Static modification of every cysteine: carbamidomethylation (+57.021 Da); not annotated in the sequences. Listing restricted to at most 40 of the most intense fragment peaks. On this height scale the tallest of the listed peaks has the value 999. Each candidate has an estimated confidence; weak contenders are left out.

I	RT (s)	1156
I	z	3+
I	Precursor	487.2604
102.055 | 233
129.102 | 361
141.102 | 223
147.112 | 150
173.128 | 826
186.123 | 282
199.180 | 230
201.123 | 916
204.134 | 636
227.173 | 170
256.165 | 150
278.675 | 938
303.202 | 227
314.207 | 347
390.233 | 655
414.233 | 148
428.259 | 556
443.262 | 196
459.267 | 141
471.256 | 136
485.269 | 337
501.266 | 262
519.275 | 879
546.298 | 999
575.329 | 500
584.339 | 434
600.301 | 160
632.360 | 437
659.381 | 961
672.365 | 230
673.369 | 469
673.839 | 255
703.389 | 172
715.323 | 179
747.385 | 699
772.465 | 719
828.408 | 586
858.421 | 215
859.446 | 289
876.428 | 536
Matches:
1. LGKDAVEDLESVGK (99%)
Formula: C62H106N16O24 | Calculated monoisotopic mass: 1458.7566 Da | Cleavages seen: 11 of 13 | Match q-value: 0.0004 | From protein: Dermcidin (DCD, P81605) | Protein positions: 83-96 | Taxon: Homo sapiens | Residues the ladder does not order: G2-D4
Annotated peaks: 519.275 (y5), 747.385 (y7), 390.233 (y4), 204.134 (y2), 828.408 (b8), 876.428 (y8), 632.360 (y6), 584.339 (b6), 129.102 (y1-H2O), 485.269 (b5), 186.123 (y2-H2O), 501.266 (y5-H2O), 673.839 (y13 2+), 102.055 (imm. E), 303.202 (y3), 141.102 (b3-H2O 2+), 858.421 (y8-H2O), 147.112 (y1), 414.233 (b4)

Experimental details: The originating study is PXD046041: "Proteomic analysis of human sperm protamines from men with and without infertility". Sample source (organism): Homo sapiens. Sample conditions: material: sperm; extract: acid-extracted protamines, gel bands of protamine 1 and 2. Proteolysis was carried out with trypsin. MS/MS acquired on Orbitrap Fusion Lumos.